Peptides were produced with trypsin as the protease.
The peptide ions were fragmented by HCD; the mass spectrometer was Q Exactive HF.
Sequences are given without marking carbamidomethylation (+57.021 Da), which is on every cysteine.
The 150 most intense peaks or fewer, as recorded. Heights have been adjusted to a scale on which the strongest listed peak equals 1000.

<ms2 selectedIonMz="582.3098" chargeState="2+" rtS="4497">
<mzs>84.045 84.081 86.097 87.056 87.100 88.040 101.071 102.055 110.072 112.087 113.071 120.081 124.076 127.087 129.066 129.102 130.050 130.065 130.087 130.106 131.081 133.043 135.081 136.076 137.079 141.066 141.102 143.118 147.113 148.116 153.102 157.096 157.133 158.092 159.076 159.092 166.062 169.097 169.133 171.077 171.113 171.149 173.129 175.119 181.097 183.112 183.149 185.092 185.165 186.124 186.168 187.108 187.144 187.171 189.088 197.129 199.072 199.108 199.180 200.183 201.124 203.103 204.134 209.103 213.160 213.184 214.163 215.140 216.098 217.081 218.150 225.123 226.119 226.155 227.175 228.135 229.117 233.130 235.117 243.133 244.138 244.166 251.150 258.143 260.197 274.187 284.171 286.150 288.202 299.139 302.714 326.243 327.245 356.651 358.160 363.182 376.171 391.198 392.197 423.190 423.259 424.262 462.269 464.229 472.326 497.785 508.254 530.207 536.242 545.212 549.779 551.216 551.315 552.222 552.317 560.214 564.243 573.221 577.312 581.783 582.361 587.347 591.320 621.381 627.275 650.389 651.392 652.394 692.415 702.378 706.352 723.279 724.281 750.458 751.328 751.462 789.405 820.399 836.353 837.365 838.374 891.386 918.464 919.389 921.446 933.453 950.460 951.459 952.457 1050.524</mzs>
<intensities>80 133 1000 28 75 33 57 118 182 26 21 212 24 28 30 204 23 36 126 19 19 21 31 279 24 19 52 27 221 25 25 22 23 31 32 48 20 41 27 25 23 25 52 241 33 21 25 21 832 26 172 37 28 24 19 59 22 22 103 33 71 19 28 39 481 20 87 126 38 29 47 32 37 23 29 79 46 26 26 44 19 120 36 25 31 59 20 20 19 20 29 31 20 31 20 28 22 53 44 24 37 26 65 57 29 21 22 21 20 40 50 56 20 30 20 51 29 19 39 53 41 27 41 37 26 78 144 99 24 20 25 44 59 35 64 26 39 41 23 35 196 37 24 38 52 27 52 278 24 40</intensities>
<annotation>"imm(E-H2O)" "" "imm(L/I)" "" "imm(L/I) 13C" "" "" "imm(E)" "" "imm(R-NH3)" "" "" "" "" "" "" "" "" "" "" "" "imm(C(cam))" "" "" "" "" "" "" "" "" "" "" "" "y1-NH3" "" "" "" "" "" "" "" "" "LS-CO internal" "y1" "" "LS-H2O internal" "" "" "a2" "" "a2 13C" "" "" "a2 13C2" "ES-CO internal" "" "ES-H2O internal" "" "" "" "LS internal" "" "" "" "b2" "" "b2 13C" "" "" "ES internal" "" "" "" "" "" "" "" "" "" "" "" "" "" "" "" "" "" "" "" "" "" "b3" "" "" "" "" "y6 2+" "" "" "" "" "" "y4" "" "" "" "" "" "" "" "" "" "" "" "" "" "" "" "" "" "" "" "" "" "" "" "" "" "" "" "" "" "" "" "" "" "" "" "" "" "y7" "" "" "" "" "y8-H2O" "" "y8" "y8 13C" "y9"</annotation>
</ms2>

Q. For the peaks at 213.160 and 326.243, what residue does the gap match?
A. The gap equals 113.083 and corresponds to leucine or isoleucine (L/I), which has a residue mass of 113.084.

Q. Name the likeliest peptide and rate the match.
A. IVLSCESLSR
Est. probability: 99%

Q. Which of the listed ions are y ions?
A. y1, y4, y6, y7, y8 and y9.

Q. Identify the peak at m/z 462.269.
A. m/z 462.269 is y4: the last 4 residues (SLSR), charge 1+.